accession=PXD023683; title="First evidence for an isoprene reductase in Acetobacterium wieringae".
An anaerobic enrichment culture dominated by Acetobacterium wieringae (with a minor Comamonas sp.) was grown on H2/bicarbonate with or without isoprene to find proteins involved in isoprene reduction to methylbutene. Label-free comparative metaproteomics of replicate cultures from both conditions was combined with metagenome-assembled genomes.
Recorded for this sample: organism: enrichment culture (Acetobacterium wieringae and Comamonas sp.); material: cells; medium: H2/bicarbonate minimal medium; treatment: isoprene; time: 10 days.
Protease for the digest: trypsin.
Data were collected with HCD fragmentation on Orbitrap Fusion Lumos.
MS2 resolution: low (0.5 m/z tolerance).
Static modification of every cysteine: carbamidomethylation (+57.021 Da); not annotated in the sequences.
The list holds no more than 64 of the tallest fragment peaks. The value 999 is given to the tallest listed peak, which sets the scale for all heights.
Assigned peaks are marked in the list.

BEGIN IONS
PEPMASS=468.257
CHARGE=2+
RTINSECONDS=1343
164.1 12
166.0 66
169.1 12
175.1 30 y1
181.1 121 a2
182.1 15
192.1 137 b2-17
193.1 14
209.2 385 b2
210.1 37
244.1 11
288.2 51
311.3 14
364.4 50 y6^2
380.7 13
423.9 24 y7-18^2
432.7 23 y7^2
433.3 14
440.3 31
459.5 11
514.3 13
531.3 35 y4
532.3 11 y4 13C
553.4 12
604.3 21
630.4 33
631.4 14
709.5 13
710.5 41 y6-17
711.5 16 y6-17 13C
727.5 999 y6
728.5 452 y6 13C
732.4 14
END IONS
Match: AHPVNELR
Confidence in the match: secure
Mods: none; Molecular formula: C40H66N14O12; Intensity explained: 85%; Bonds covered: 4 of 7; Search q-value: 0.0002; Order not fixed by the main ion series: P3-V4, N5-L7